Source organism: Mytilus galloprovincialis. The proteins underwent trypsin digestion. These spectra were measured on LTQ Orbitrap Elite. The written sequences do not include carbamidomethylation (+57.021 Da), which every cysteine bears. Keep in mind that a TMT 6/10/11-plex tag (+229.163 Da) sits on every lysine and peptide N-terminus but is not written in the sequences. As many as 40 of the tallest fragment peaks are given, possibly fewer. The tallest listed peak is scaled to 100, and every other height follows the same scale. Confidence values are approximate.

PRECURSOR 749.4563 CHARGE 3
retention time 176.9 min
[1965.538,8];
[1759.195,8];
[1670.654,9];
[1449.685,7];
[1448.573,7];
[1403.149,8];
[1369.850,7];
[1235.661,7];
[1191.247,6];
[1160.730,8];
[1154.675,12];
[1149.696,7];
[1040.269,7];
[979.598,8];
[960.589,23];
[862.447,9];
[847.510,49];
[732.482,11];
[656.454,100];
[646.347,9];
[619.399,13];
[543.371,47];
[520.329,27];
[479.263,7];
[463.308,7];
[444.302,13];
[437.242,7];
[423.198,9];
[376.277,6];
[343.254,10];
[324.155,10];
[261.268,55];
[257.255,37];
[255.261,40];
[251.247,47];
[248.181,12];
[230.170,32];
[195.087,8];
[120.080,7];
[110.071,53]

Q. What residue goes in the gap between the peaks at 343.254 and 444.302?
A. The difference is 101.048, which corresponds to threonine (T), residue mass 101.048.

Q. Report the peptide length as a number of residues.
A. Length: 17 residues.

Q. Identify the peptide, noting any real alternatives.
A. LTVLPPEIGHLDLVGSK
How sure: 99%
Other candidates: n/a

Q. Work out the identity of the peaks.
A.
* 656.454 = b4
* 110.071 = immonium H
* 847.510 = y6
* 543.371 = b3
* 230.170 = tag ion
* 520.329 = y3
* 960.589 = y7
* 619.399 = y4
* 444.302 = b2
* 1154.675 = y9
* 732.482 = y5
* 343.254 = b1
* 324.155 = PPE internal
* 423.198 = GHLD internal
* 979.598 = b7
* 195.087 = GH internal
* 463.308 = y2
* 479.263 = HLDL internal
* 437.242 = LPPE internal
* 376.277 = y1

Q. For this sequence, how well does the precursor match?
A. +0.9 ppm, based on a calculated m/z of 749.4557.

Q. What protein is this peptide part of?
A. Disease resistance R13L4/SHOC-2-like LRR domain-containing protein (MGAL_10B073319, A0A8B6FMJ2), residues 191 to 207.

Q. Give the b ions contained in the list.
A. b1, b2, b3, b4 and b7.